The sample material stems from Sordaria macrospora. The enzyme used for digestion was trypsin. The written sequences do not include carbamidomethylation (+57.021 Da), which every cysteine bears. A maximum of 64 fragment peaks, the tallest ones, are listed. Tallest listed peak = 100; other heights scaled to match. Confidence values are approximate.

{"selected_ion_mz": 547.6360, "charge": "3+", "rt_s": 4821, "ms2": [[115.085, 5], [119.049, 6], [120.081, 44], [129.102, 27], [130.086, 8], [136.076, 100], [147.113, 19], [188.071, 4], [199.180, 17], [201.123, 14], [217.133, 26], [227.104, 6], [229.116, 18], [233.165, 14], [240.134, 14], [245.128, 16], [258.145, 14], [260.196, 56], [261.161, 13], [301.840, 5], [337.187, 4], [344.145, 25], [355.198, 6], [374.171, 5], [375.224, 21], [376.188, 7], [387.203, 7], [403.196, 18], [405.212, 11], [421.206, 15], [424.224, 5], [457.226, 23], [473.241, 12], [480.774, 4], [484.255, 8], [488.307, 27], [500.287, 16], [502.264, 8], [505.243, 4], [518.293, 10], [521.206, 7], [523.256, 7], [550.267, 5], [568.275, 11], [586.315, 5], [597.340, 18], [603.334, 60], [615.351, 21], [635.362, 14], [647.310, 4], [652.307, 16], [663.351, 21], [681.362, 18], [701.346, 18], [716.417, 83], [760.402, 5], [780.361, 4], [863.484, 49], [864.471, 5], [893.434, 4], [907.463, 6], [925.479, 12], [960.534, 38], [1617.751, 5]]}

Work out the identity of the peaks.
120.081: F immonium
129.102: y1-H2O
130.086: y1-NH3
136.076: Y immonium
147.113: y1
201.123: int. LD-CO
217.133: int. PF-CO
229.116: int. LD
233.165: int. FI-CO
240.134: b2-H2O
245.128: int. PF
258.145: b2
260.196: y2
261.161: int. FI
344.145: int. DID
375.224: y3
376.188: int. FLD
387.203: b3-H2O
405.212: b3
424.224: int. FIY
457.226: int. LDID
473.241: int. PFLD
480.774: y8^2
488.307: y4
500.287: b4-H2O
518.293: b4
603.334: y5
663.351: b5-H2O
681.362: b5
701.346: int. PFLDID
716.417: y6
760.402: b6-H2O
863.484: y7
907.463: b7-H2O
925.479: b7
960.534: y8

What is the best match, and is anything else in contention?
EKFIYPFLDIDLK
How sure: confident, 99%

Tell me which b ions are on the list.
b2, b3, b4, b5 and b7.

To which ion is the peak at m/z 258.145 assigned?
The ion b2 gives the peak at m/z 258.145; it corresponds to the first 2 residues (EK), charge 1+.